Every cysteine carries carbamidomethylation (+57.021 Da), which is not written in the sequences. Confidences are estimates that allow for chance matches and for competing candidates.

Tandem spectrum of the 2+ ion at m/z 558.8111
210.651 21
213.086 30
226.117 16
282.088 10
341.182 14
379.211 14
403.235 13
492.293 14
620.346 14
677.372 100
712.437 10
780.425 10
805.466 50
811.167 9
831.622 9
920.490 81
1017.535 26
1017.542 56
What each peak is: 379.211 (y3+), 492.293 (y4+), 620.346 (y5+), 677.372 (y6+), 805.466 (y7+), 403.235 (y7++), 920.490 (y8+), 1017.542 (y9+), 213.086 (int. PD), 341.182 (int. PDK)
Candidates, best first:
#1 VPDKGQLGFR: firm, 99%
Mods: none
Calculated monoisotopic mass: 1115.6087 Da
Mass error: -1.0 ppm
Explained intensity: 78%
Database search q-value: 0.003
Source protein: Photosystem I P700 chlorophyll a apoprotein A1 (psaA, P17154)
Location: 550-559
Cleavage: one end was not made by the enzyme
Stretches of unproven order: G8-R10

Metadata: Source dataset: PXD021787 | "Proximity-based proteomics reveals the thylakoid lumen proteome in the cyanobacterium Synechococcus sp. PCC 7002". Species listed for the study: Synechococcus sp. and Picosynechococcus sp. PCC 7002. Sample details: strain: PCC 7002; material: cells; medium: A+ medium, 37 °C, continuous light; treatment: biotin-phenol 2.5 mM 30 min then H2O2 10 mM 1 min (APEX2 labelling); extract: streptavidin enrichment of biotinylated proteins, on-bead trypsin digest. The sample was digested using trypsin. Run on Q Exactive HF-X. Where isotope peaks gave a fragment's charge, it was converted to its singly charged m/z.